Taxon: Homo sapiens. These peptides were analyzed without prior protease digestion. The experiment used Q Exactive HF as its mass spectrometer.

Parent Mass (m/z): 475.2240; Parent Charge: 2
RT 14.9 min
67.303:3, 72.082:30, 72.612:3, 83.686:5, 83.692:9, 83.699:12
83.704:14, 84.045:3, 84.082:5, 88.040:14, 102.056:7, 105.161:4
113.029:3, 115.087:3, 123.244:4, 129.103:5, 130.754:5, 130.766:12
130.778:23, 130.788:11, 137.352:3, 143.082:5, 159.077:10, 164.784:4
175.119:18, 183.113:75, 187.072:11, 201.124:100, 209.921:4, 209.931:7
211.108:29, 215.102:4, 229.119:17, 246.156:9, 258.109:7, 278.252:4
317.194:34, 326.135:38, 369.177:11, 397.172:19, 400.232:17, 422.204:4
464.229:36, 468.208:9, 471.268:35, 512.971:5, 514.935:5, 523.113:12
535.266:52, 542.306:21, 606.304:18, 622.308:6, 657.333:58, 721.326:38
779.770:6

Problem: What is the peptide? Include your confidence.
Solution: EVDAAM(ox)AAR
Reliability: very strong

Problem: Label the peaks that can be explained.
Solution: 201.124: a2 | 657.333: y7-CH4SO | 535.266: y5 | 721.326: y7 | 326.135: b3-H2O | 464.229: y4 | 471.268: y5-CH4SO | 317.194: y3 | 72.082: Imm-V | 211.108: b2-H2O | 542.306: y6-CH4SO | 397.172: b4-H2O | 175.119: y1 | 606.304: y6 | 400.232: y4-CH4SO | 229.119: b2 | 88.040: Imm-D | 187.072: internal DA | 159.077: internal DA-CO | 246.156: y2 | 468.208: b5-H2O | 258.109: internal DAA | 102.056: a1 | 143.082: internal AA | 215.102: internal VD | 84.045: Imm-E-H2O | 115.087: internal AA-CO

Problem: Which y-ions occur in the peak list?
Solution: y1, y2, y3, y4, y5, y6 and y7.